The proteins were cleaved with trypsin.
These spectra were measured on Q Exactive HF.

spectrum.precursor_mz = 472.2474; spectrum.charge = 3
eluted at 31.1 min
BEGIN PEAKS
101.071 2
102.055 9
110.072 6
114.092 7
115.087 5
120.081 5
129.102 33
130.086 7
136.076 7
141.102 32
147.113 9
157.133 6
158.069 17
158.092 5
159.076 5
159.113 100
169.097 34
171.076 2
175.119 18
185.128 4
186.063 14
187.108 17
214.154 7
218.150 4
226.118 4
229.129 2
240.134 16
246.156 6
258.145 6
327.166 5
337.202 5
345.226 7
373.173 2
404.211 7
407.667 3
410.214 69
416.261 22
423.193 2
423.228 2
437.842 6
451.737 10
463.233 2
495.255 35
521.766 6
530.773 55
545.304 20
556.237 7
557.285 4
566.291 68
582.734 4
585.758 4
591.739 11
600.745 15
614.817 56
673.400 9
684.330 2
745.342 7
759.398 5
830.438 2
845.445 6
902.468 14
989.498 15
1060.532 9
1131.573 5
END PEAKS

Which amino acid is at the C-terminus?
R = arginine.

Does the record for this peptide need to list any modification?
No modifications to list.

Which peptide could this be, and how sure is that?
1. SVPAASGGDKEAVAR (confident, 99%)

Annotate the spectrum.
y1 175.119 | y2 246.156 | y3 345.226 | y4 416.261 | y5 545.304 | y6 673.400 | y6²⁺ 337.202 | y8 845.445 | y8²⁺ 423.228 | y9 902.468 | y9²⁺ 451.737 | y10 989.498 | y10²⁺ 495.255 | y11 1060.532 | y11²⁺ 530.773 | y12 1131.573 | y12²⁺ 566.291 | y13²⁺ 614.817 | y13³⁺ 410.214 | b2 187.108 | y1-NH3 158.092 | y2-NH3 229.129 | y11-H2O²⁺ 521.766 | y12-H2O²⁺ 557.285 | b2-H2O 169.097 | a2 159.113 | internal-AS 159.076 | internal-PAA 240.134 | internal-KE 258.145 | internal-PAAS 327.166 | internal-DKE 373.173 | immonium E 102.055